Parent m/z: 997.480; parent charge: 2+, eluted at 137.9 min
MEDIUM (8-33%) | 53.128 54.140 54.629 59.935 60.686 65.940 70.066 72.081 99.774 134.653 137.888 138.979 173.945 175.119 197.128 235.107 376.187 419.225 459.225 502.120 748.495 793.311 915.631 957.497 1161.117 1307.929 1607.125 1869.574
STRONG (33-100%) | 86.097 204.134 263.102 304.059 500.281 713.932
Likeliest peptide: DFLPVFDVTVDDMPAQGK [60%]
Neutral mass: 1992.945 Da
Fragment assignments: 204.134 -> y2 +GK; 500.281 -> y5 +PAQ; 263.102 -> b2 +DF; 376.187 -> b3 +L; 235.107 -> a2; 459.225 -> internal PVFD; 70.066 -> immonium P; 72.081 -> immonium V; 86.097 -> immonium L/I

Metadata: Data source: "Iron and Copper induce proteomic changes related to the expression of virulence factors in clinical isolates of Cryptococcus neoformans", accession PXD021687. The sample is from Cryptococcus neoformans VNI. Experimental condition: strain: clinical isolate 2807 (VNI); material: cytoplasmic protein extract of yeast cells; medium: minimal medium. The protease used was trypsin. Instrument = Q Exactive HF.